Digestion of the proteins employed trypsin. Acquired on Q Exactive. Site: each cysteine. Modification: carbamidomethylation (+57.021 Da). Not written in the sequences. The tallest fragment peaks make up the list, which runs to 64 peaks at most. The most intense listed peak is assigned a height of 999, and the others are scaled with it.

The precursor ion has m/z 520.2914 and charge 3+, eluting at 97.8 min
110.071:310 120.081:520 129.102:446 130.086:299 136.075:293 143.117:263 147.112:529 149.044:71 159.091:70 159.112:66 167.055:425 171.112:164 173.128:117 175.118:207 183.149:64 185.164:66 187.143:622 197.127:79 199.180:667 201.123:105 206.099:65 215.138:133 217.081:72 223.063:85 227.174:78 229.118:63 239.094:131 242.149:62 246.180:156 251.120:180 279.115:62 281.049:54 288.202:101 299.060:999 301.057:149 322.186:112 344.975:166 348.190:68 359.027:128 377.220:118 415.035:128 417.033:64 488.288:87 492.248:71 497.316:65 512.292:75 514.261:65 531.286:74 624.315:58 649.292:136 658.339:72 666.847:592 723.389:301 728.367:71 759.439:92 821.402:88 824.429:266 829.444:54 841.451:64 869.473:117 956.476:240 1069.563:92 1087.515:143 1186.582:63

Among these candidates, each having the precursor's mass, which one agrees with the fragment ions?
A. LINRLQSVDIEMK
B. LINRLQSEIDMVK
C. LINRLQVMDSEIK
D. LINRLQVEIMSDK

B. b and y ions matched to peaks: 6 for A, 9 for B, 6 for C and 6 for D.

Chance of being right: 99%
Identified fragments:
  199.180 a2
  666.847 y11^2
  147.112 y1
  129.102 y1-H2O
  723.389 y12^2
  130.086 y1-NH3
  246.180 y2
  377.220 y3
  821.402 y7
  227.174 b2
  512.292 int NRLQ
  658.339 y11-NH3^2
  492.248 y4
  497.316 b4